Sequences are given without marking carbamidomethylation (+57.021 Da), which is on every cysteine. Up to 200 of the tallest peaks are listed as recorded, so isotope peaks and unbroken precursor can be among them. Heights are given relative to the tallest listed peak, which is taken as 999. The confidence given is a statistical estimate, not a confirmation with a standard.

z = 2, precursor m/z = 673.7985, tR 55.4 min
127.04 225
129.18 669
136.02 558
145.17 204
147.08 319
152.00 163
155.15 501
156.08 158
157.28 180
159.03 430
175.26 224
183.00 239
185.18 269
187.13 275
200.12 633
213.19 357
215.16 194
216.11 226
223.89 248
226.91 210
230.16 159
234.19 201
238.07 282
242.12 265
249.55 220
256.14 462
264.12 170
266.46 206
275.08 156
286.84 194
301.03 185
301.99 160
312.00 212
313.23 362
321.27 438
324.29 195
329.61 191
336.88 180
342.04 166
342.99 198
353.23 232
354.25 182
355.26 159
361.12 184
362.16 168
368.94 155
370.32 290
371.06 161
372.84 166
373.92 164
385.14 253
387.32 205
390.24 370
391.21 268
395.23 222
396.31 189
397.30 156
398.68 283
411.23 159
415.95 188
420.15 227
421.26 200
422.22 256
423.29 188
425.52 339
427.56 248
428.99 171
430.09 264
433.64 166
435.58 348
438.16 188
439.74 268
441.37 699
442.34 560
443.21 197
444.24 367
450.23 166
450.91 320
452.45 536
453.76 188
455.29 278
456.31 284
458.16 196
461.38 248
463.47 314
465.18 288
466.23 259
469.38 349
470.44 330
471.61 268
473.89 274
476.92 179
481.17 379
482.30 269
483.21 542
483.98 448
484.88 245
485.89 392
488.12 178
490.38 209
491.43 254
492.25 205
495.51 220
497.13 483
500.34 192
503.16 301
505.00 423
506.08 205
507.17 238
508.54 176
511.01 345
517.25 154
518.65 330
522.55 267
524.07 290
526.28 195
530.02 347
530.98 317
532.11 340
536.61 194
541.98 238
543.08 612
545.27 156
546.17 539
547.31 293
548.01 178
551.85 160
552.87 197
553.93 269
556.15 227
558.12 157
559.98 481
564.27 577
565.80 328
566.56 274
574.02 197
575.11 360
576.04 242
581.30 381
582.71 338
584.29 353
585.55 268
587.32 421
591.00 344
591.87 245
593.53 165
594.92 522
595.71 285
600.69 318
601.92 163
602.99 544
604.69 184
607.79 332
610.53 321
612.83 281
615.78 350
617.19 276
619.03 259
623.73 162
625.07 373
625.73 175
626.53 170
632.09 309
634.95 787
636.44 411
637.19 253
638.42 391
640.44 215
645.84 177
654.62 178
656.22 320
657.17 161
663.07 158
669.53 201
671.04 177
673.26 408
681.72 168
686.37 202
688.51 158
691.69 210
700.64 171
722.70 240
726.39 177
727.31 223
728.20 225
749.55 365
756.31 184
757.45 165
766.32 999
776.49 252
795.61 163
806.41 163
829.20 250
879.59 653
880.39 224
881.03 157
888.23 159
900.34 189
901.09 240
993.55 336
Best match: S[Phospho]ADNLMASSSRK (very strong, 99%)
Modified residues: phosphorylation on S1 | Chemical formula: C49H88N17O23PS | Calculated mass: 1345.5697 Da | Precursor mass error: +9.4 ppm | Intensity explained: 9% | Protein's organism: Saccharomyces cerevisiae | Precursor neutral mass: 1345.582 Da | Order not fixed by the main ion series: S1-D3, M6-A7, S10-R11
Ions assigned: 147.08: y1, 256.14: b3-H3PO4, 390.24: y3, 483.21: b5-H3PO4, 564.27: y5, 581.30: b5, 625.07: p-H3PO4++, 766.32: y7, 879.59: y8, 993.55: y9

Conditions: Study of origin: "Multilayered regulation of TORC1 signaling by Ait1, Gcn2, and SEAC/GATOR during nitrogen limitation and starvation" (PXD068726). Organism(s): Saccharomyces cerevisiae. Enzymatic digestion was performed using trypsin. These spectra were measured on Orbitrap Fusion Lumos. Fragment m/z values are accurate only to about 0.5.